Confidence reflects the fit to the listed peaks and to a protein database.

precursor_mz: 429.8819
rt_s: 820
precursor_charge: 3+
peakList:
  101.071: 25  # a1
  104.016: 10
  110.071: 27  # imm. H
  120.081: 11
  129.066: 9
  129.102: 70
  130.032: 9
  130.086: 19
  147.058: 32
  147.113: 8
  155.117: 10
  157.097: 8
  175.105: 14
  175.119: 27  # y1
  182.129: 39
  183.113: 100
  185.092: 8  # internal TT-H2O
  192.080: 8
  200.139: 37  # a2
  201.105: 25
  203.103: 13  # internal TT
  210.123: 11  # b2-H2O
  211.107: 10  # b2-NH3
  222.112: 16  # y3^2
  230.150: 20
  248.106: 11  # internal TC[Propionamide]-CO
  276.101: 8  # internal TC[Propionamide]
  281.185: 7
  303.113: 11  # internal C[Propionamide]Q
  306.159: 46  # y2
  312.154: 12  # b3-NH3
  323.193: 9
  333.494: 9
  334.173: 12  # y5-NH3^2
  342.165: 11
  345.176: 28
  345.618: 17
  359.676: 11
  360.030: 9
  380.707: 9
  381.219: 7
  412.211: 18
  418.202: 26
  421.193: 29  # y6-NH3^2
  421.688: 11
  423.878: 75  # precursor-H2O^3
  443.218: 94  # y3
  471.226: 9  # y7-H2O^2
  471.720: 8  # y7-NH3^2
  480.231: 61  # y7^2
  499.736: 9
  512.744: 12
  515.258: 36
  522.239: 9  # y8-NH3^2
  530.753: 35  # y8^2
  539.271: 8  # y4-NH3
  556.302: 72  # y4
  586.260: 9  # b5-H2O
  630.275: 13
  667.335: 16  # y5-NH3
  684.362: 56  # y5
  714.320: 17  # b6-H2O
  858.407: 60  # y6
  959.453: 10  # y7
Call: QVTTC[Propionamide]QLHMR (prob. 90%)
Molecular formula: C52H90N18O16S2
Intensity explained: 57%
From protein: 4Fe-4S ferredoxin iron-sulfur binding domain protein (Amuc_0984, B2UQS8)
Neutral mass: 1286.624 Da
Order not fixed by the main ion series: Q1-V2

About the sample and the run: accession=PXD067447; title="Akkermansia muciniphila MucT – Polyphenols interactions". The origin of the sample is Akkermansia muciniphila ATCC BAA-835. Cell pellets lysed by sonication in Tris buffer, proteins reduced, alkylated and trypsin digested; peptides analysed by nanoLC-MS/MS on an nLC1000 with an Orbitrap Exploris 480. The sample: strain: MucT (ATCC BAA-835); material: cells; medium: basal medium; treatment: vehicle control; time: 21 h. Protease for the digest: trypsin. Data were collected with HCD fragmentation on Orbitrap Exploris 480.